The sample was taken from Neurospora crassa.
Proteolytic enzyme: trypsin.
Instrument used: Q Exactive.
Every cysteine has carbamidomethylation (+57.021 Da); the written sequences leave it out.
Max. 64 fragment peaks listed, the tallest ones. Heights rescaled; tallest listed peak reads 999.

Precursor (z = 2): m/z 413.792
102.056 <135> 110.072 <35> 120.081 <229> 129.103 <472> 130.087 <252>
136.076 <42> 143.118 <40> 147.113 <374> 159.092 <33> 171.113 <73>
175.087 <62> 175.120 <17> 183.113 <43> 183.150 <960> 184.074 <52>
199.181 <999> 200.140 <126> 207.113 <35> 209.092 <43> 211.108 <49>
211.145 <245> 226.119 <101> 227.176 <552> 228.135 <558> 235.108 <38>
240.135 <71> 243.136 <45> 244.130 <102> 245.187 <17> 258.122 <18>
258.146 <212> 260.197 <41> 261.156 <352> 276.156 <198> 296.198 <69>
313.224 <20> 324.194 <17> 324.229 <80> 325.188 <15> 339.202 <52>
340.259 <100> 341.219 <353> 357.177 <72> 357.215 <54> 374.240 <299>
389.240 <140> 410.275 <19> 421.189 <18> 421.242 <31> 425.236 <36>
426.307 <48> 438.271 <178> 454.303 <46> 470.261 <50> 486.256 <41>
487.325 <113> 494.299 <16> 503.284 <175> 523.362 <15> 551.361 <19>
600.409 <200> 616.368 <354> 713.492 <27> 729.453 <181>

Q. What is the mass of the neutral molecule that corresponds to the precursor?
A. 825.569 Da, which is the difference m/z − 1.00728 multiplied by 2.

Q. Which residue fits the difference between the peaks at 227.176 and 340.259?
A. Spacing 113.083 -> leucine or isoleucine (L/I), residue mass 113.084.

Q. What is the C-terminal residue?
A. It is lysine (K).

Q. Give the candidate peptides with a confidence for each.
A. LILILNK
Match confidence: 99%

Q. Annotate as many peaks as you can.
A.
147.113 y1
261.156 y2
374.240 y3
487.325 y4
600.409 y5
713.492 y6
227.176 b2
340.259 b3
129.103 y1-H2O
130.087 y1-NH3
244.130 y2-NH3
357.215 y3-NH3
199.181 a2
341.219 internal ILN
454.303 internal LILN